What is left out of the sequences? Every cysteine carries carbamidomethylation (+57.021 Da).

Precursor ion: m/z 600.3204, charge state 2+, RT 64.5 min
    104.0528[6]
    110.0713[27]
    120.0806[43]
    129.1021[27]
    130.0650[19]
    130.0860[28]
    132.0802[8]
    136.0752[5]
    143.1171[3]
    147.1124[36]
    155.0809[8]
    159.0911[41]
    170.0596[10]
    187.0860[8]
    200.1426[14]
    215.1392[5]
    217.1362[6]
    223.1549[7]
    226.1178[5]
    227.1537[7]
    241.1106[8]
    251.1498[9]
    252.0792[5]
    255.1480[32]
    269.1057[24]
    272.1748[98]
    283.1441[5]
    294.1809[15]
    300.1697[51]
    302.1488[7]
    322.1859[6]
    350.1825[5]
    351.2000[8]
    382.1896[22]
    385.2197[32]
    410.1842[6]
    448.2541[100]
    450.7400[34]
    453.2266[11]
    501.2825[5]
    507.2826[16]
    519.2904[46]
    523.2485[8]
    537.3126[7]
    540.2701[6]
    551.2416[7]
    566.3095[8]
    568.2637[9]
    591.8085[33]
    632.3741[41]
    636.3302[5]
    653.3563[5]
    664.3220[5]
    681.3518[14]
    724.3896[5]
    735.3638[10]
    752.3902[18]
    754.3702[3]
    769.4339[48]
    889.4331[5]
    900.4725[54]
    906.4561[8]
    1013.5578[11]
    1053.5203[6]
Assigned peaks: 147.1124 [y1], 294.1809 [y2], 351.2000 [y3], 448.2541 [y4], 519.2904 [y5], 632.3741 [y6], 769.4339 [y7], 385.2197 [y7²⁺], 900.4725 [y8], 450.7400 [y8²⁺], 1013.5578 [y9], 507.2826 [y9²⁺], 300.1697 [b2], 568.2637 [b4], 681.3518 [b5], 752.3902 [b6], 906.4561 [b8], 1053.5203 [b9], 129.1021 [y1-H2O], 130.0860 [y1-NH3], 272.1748 [a2], 540.2701 [a4], 653.3563 [a5], 724.3896 [a6], 591.8085 [prec-NH3²⁺], 155.0809 [internal PG], 223.1549 [internal HL-CO], 226.1178 [internal APG], 241.1106 [internal MH-CO], 251.1498 [internal HL], 269.1057 [internal MH], 302.1488 [internal PGF], 322.1859 [internal HLA], 382.1896 [internal LMH], 453.2266 [internal MHLA], 104.0528 [imm M], 110.0713 [imm H], 120.0806 [imm F], 159.0911 [imm W]
Peptide: WLMHLAPGFK (confidence 99%)
Modifications: none
Molecular formula: C59H86N14O11S
Mass error: -4.9 ppm
Matched intensity: 83%
Bonds covered: 9 of 9
From protein: UPF0696 protein C11orf68 (C11orf68, Q9H3H3)
Position in protein: 170-179
Precursor neutral mass: 1198.626 Da
Stretches of unproven order: none

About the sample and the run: This one is from Homo sapiens. Sample details: extract: whole proteome; method: triplex SILAC (light/medium/heavy), basic reversed-phase fractionation, Q Exactive; silac mix: light lenalidomide 1 uM, medium lenalidomide 10 uM, heavy DMSO; fraction: 11. Digestion protease: trypsin. Fragmented by HCD.